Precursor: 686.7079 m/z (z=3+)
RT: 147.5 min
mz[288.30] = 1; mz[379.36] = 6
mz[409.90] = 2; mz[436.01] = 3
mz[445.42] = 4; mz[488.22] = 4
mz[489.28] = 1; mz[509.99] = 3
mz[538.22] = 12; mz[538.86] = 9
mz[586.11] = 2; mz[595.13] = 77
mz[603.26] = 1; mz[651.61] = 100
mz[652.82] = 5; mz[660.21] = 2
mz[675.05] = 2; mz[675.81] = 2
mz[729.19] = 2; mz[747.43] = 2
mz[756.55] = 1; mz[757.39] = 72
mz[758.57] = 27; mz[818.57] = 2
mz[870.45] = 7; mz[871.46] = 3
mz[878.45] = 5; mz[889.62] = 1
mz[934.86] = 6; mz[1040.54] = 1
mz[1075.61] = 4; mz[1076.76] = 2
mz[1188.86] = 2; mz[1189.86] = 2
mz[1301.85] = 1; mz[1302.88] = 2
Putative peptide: [TMT6plex]-SFLGLAAEGLLPGDPESR, very strong
Mods: a TMT 6/10/11-plex tag on the N-terminus
Precursor error: +1.1 ppm
Intensity explained: 87%
Taxon: Paratrimastix pyriformis
Measured neutral mass: 2057.102 Da
Stretches of unproven order: S1-L5, P12-G13, P15-R18
What each peak is: 379.36 = y7++, 436.01 = y8++, 445.42 = b7++, 488.22 = y4+, 489.28 = y4+ isotope, 509.99 = b8++, 538.22 = b9++, 595.13 = b10++, 603.26 = y5+, 651.61 = b11++, 747.43 = b5+, 757.39 = y7+, 758.57 = y7+ isotope, 818.57 = b6+, 870.45 = y8+, 1040.54 = y10+, 1075.61 = b9+, 1076.76 = b9+ isotope, 1301.85 = b11+

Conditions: The sample material stems from Paratrimastix pyriformis. Sample conditions: material: cells; tmt channels: differential centrifugation subcellular fractions (LOPIT). Enzyme used for proteolysis: trypsin. Precursors were fragmented using CID; instrument: Orbitrap Fusion. Expect fragment mass errors of up to 0.5 m/z.